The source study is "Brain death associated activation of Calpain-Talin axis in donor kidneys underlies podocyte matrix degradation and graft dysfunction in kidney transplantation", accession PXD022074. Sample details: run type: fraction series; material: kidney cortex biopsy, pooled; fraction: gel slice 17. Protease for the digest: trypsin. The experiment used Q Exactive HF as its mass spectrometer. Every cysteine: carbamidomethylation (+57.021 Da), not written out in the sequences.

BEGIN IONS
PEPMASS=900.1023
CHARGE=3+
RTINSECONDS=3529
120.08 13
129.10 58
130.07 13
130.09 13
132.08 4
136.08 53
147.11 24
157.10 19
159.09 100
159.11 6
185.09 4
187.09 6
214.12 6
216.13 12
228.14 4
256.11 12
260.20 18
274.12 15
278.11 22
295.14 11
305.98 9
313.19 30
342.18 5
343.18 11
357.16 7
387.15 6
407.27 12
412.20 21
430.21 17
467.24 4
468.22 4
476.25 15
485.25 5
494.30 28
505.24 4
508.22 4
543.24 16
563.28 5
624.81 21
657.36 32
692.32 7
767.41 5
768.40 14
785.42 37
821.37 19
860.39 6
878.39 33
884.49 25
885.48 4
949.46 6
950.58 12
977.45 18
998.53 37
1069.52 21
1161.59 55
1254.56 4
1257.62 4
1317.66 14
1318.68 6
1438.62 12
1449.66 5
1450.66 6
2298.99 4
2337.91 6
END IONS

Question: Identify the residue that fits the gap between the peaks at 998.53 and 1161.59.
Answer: Gap 163.06: tyrosine (Y), residue mass 163.06.

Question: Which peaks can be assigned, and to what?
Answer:
  159.09 imm. W
  129.10 a2+
  1161.59 y9+
  136.08 imm. Y
  998.53 y8+
  785.42 y6+
  657.36 y5+
  313.19 PSK internal
  494.30 y4+
  884.49 y7+
  147.11 y1+
  278.11 YN internal
  412.20 b4-H2O+
  1069.52 y18++
  157.10 b2+
  260.20 y2+
  430.21 b4+
  543.24 b5-H2O+
  476.25 PSKY internal
  274.12 WS internal
  1317.66 y11+
  768.40 y6-NH3+
  130.09 y1-NH3+
  120.08 imm. F
  1438.62 b13+
  407.27 y3+
  256.11 WS-H2O internal
  216.13 SK internal
  343.18 b3+
  692.32 PSKYSE internal
  214.12 NV internal
  342.18 NVQ internal
  767.41 y6-H2O+
  563.28 PSKYS internal
  185.09 PS internal
  228.14 VQ internal

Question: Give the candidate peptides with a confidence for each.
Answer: GVWSMPSKYSEEGVYNVQYSFIK
ID confidence: very strong, 99%

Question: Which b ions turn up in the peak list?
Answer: b2, b3, b4 and b13.

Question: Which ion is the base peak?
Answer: m/z 159.09 is due to imm. W, that is, the immonium ion of tryptophan.